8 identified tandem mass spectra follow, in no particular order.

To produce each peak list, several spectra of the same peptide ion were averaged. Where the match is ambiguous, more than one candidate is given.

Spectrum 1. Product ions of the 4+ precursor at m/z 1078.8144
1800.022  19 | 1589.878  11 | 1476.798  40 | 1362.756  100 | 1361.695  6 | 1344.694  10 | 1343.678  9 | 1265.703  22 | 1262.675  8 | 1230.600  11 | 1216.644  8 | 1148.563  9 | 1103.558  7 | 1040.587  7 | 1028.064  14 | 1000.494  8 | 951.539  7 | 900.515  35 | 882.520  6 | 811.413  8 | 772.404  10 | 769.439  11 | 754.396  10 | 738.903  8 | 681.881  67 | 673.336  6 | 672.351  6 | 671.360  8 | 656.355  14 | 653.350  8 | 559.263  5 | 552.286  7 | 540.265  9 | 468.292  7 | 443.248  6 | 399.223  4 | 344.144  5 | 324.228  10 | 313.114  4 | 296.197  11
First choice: LTVEDLTGGNFTITNGGVFGSLMSTPIINPPQSAILGMHAIK (confidence 0.90)
Identified fragments:
296.197 b3-H2O
324.228 int PII
344.144 int VED
399.223 int STPI
443.248 b4
468.292 y4
540.265 b5-H2O
653.350 b6-H2O
656.355 y6
671.360 b6
681.881 y13²⁺
738.903 y14²⁺
754.396 b7-H2O
769.439 y7
772.404 b7
811.413 b8-H2O
882.520 y8
900.515 y17²⁺
1000.494 b10
1040.587 y10
1230.600 b12-H2O
1265.703 y12
1343.678 b13-H2O
1344.694 b13-H2O M+1
1361.695 b13
1362.756 y13
1476.798 y14
1589.878 y15
1800.022 y17

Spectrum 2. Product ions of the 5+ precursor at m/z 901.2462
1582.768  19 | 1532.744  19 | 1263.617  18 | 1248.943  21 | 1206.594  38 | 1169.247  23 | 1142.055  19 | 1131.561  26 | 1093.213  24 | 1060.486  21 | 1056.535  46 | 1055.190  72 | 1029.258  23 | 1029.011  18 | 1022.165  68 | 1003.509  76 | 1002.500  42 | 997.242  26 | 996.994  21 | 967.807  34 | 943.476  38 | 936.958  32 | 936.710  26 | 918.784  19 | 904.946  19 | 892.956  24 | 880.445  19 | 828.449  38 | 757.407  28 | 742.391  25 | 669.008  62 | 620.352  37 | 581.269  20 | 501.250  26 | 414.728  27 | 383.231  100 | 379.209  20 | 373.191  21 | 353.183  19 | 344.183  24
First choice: LQMQQLQQNNIVYFDLDKYDIRSDFAQMLDAHANFLR (confidence 0.90)
Identified fragments:
373.191 b3
379.209 y6²⁺
414.728 y7²⁺
501.250 b4
620.352 y5
669.008 y17³⁺
742.391 b6
757.407 y6
828.449 y7
880.445 y22³⁺
918.784 y23³⁺
943.476 y8
967.807 y24³⁺
1022.165 y25³⁺
1055.190 y26³⁺
1142.055 y19²⁺
1263.617 y21²⁺
1532.744 y25²⁺

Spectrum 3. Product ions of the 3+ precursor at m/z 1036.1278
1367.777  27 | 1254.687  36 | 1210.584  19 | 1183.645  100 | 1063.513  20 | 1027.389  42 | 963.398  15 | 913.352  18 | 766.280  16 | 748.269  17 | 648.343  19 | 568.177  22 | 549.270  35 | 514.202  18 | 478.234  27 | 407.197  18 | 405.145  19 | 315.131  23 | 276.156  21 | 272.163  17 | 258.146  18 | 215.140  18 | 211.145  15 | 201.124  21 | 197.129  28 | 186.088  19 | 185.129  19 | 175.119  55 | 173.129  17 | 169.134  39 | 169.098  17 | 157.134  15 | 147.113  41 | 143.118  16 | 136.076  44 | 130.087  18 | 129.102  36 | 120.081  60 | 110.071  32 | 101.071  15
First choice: M(ox)GTM(ox)DPTFNPVITDDSAAFSEQAVAAMEK (confidence 0.90)
Identified fragments:
101.071 imm. Q
120.081 imm. F
129.102 y1-H2O
130.087 y1-NH3
147.113 y1
258.146 y2-H2O
276.156 y2
407.197 y3
478.234 y4
549.270 y5
568.177 b5
648.343 y6
748.269 b7-H2O
766.280 b7
913.352 b8
963.398 b9-CH4SO
1027.389 b9
1063.513 y10
1210.584 y11

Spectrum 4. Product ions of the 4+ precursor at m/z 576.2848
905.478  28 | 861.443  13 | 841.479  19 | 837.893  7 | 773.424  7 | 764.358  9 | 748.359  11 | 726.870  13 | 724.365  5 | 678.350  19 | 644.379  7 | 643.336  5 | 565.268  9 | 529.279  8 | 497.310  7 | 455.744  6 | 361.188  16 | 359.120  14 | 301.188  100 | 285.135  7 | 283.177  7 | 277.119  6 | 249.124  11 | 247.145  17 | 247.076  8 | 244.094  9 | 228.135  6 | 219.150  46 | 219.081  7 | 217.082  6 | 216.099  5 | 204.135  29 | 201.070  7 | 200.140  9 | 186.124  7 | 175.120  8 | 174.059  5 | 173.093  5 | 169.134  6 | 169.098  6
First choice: MDDQLKQSALDFHEFPVPGK (confidence 0.99)
Identified fragments:
186.124 y2-H2O
204.135 y2
219.081 a2
247.076 b2
283.177 y3-H2O
301.188 y3
359.120 int DDQ
455.744 y8²⁺
497.310 y5
529.279 y9²⁺
643.336 y11²⁺
644.379 y6
724.365 y19³⁺
773.424 y7

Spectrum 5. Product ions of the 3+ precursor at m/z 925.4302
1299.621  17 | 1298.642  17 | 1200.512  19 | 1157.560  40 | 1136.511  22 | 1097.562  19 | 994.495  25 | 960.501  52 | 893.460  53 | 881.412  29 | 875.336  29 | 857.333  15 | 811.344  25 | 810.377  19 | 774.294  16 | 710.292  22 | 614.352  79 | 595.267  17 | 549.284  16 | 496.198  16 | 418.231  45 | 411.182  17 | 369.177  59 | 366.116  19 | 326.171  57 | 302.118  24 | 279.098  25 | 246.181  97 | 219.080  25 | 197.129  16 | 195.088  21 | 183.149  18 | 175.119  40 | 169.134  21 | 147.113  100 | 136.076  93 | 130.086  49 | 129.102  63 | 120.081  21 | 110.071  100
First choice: M(ox)AM(ox)HGVDTPIDYLNSHGTSTPVGDVK (confidence 0.90)
Identified fragments:
110.071 imm. H
129.102 y1-H2O
130.086 y1-NH3
136.076 imm. Y
147.113 y1
169.134 int PV-CO
195.088 int HG
197.129 int PV
219.080 b2
246.181 y2
279.098 int DY
302.118 b3-CH4SO
326.171 int PID
366.116 b3
369.177 int PVGD
418.231 y4
496.198 b5-CH4SO
549.284 y11²⁺
595.267 b6-CH4SO
614.352 y6
710.292 b7-CH4SO
774.294 b7
811.344 b8-CH4SO
857.333 b8-H2O
875.336 b8
960.501 y10
1097.562 y11
1136.511 b11-CH4SO
1200.512 b11
1298.642 y13

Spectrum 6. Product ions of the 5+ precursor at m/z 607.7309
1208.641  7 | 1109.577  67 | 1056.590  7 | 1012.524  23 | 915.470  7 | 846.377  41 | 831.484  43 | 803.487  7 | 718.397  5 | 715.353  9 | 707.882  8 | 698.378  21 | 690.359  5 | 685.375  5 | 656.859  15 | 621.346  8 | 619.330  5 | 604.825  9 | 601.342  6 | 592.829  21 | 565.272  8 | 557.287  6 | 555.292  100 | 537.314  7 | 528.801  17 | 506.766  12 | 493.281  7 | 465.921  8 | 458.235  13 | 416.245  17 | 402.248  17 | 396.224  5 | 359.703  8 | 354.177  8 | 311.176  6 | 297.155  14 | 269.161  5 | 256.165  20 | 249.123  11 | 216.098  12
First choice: LVHRDPLPGAQQTVNTVVPPSLSAHC(cam)LK (confidence 0.90)
Identified fragments:
216.098 int NT
311.176 b5²⁺
354.177 int PGAQ
359.703 b6²⁺
416.245 b7²⁺
458.235 y8²⁺
493.281 b9²⁺
506.766 y9²⁺
528.801 b10²⁺
555.292 y10²⁺
557.287 y4
592.829 b11²⁺
604.825 y11²⁺
621.346 b5
656.859 b12²⁺
698.378 b13-H2O²⁺
715.353 y6
718.397 b6
803.487 a7
831.484 b7
915.470 y8
1012.524 y9
1056.590 b10
1109.577 y10
1208.641 y11

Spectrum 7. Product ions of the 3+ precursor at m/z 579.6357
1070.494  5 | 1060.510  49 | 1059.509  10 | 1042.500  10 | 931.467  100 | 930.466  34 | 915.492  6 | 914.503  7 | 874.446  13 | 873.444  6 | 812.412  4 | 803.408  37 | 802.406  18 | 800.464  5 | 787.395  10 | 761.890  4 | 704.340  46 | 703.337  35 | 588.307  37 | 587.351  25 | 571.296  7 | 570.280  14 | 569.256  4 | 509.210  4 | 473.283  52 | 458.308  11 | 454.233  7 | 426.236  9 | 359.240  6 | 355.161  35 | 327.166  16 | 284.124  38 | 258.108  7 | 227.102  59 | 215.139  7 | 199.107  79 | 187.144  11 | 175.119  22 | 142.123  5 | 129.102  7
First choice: LTDAGHQVN(deam)NVEVIAR (confidence 0.90); or LTDAGHQVNN(deam)VEVIAR (confidence 0.05)
The site of the modification is ambiguous.
Identified fragments, taking the likeliest candidate:
175.119 y1
187.144 a2
215.139 b2
359.240 y3
458.308 y4
587.351 y5
761.890 y14²⁺
800.464 y7
803.408 y15-H2O²⁺
812.412 y15²⁺
915.492 y8

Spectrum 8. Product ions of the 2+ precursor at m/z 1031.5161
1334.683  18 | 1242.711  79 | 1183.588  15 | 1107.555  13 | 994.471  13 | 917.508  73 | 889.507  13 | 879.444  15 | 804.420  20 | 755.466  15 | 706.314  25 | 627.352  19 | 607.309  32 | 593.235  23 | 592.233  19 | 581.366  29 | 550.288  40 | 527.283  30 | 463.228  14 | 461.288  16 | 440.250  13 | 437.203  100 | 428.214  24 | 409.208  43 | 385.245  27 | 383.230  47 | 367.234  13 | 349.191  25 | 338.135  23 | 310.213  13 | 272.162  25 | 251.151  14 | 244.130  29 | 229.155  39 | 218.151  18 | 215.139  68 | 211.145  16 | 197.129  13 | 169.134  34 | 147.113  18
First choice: LYAGWHNLLDMGGTAIMAK (confidence 0.90)
Identified fragments:
147.113 y1
218.151 y2
349.191 y3
879.444 y9
994.471 y10
1107.555 y11
1183.588 b10
1334.683 y13

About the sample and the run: The sample was obtained from Escherichia coli. The spectra were recorded with HCD fragmentation.